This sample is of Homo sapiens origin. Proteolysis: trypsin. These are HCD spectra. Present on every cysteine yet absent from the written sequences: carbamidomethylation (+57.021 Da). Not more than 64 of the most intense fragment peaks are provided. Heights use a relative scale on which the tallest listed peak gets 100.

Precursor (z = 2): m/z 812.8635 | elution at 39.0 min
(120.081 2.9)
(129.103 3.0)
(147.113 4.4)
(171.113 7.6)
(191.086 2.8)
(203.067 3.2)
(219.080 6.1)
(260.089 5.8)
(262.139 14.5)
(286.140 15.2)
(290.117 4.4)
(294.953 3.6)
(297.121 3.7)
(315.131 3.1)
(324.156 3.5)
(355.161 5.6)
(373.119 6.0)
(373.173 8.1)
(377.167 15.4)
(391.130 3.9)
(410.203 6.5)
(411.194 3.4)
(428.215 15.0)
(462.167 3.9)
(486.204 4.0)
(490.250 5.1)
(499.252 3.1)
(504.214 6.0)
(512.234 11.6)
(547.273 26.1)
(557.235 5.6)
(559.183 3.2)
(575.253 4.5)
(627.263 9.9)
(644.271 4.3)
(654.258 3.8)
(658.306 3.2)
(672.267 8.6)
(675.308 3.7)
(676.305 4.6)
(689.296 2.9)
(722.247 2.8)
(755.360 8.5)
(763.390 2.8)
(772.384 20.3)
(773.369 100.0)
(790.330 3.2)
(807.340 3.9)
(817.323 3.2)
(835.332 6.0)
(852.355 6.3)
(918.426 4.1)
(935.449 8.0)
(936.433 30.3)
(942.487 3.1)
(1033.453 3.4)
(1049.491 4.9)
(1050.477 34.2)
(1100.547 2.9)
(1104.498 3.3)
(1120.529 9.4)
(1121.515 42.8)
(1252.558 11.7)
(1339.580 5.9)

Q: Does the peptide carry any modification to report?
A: Yes, it bears deamidation on Q10.

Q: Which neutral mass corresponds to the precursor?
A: 1623.712 Da, where the mass equals 2 times (m/z − 1.00728).

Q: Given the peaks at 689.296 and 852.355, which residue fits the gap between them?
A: The match is tyrosine (Y): gap 163.059, residue mass 163.063.

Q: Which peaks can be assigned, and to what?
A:
m/z 147.113: y1 +K
m/z 262.139: y2 +D
m/z 377.167: y3 +D
m/z 490.250: y4 +L
m/z 547.273: y5 +G
m/z 773.369: y7 +PQ(+0.98)
m/z 936.433: y8 +Y
m/z 1050.477: y9 +N
m/z 1121.515: y10 +A
m/z 1252.558: y11 +M
m/z 1339.580: y12 +S
m/z 171.113: b2 +LG
m/z 286.140: b3 +D
m/z 373.173: b4 +S
m/z 504.214: b5 +M
m/z 575.253: b6 +A
m/z 689.296: b7 +N
m/z 852.355: b8 +Y
m/z 129.103: y1-H2O
m/z 658.306: y6-H2O
m/z 755.360: y7-H2O
m/z 918.426: y8-H2O
m/z 1033.453: y9-NH3
m/z 1104.498: y10-NH3
m/z 355.161: b4-H2O
m/z 486.204: b5-H2O
m/z 557.235: b6-H2O
m/z 672.267: b7-NH3
m/z 835.332: b8-NH3
m/z 191.086: internal-SM-CO
m/z 203.067: internal-DS
m/z 219.080: internal-SM
m/z 260.089: internal-GDS
m/z 290.117: internal-SMA
m/z 391.130: internal-GDSM
m/z 512.234: internal-PQ(+0.98)GLD
m/z 627.263: internal-PQ(+0.98)GLDD

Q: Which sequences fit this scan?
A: LGDSMANYPQ(+0.98)GLDDK (confidence 99%)

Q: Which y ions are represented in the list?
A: y1, y2, y3, y4, y5, y7, y8, y9, y10, y11 and y12.

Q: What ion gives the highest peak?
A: At m/z 773.369: y7, corresponding to the last 7 residues (PQGLDDK), charge 1+.

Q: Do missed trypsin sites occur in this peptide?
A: Missed cleavages: none.

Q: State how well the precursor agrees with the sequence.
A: m/z calculated: 812.8616. Resulting error: +2.3 ppm.